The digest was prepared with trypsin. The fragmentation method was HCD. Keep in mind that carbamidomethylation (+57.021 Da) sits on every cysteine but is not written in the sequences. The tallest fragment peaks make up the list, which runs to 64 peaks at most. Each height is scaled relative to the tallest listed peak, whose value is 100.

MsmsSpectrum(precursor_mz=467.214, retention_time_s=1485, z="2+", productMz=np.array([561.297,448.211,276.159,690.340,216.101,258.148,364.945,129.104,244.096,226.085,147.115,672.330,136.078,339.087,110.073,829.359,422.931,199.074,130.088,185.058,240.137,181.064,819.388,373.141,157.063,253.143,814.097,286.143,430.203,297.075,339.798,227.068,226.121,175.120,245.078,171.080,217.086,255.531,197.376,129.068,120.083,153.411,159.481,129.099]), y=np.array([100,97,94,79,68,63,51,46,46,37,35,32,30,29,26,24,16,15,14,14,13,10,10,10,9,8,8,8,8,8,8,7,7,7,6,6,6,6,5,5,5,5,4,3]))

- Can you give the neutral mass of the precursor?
  Take the m/z, subtract 1.00728, multiply what remains by 2, and you get 932.413 Da.

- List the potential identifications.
  NEELGDEK, almost certain, 99%

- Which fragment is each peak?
  147.115	y1+
276.159	y2+
448.211	y4+
561.297	y5+
690.340	y6+
819.388	y7+
244.096	b2+
373.141	b3+
129.104	y1-H2O+
130.088	y1-NH3+
258.148	y2-H2O+
430.203	y4-H2O+
672.330	y6-H2O+
226.085	b2-H2O+
227.068	b2-NH3+
216.101	a2+
286.143	internal LGD

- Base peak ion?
  m/z 561.297, ion y5+, the last 5 residues (LGDEK), charge 1+.

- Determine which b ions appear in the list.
  b2 and b3.